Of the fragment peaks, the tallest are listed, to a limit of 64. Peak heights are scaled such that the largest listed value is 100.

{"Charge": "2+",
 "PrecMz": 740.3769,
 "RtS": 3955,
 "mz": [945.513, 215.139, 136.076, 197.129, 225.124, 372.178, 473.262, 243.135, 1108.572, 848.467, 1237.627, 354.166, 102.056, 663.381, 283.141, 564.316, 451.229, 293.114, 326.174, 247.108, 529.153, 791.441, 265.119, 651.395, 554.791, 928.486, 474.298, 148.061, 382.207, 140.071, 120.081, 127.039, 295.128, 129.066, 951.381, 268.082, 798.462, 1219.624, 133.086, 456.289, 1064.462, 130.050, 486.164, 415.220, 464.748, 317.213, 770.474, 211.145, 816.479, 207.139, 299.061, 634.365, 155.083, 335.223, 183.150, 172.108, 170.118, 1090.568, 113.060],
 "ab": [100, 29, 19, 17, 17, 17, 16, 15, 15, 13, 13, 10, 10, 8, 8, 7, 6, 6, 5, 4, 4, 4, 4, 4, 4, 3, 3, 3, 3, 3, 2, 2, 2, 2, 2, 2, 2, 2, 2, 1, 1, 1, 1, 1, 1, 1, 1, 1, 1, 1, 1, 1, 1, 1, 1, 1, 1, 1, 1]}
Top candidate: EIEYPGQVLRFE (0.99)
Chemical formula: C68H102N16O21
Theoretical neutral mass: 1478.7405 Da
Precursor error: -0.9 ppm
Intensity explained: 84%
Cleavages seen: 10 of 11
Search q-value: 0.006
Termini: one end was not made by the enzyme
Assigned peaks: 148.061 -> y1, 295.128 -> y2, 451.229 -> y3, 564.316 -> y4, 663.381 -> y5, 791.441 -> y6, 848.467 -> y7, 945.513 -> y8, 473.262 -> y8++, 1108.572 -> y9, 554.791 -> y9++, 1237.627 -> y10, 243.135 -> b2, 372.178 -> b3, 130.050 -> y1-H2O, 928.486 -> y8-NH3, 464.748 -> y8-NH3++, 1090.568 -> y9-H2O, 1219.624 -> y10-H2O, 225.124 -> b2-H2O, 354.166 -> b3-H2O, 102.056 -> a1, 215.139 -> a2, 155.083 -> int. PG, 265.119 -> int. EY-CO, 283.141 -> int. PGQ, 293.114 -> int. EY, 382.207 -> int. PGQV, 651.395 -> int. PGQVLR, 120.081 -> F immonium, 136.076 -> Y immonium

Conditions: Sample from Arabidopsis thaliana. Recorded for this sample: material: Leaf; genotype: wild type; treatment: salicylic acid. Peptides were generated by digestion with trypsin. Tandem mass spectra were obtained on Q Exactive HF.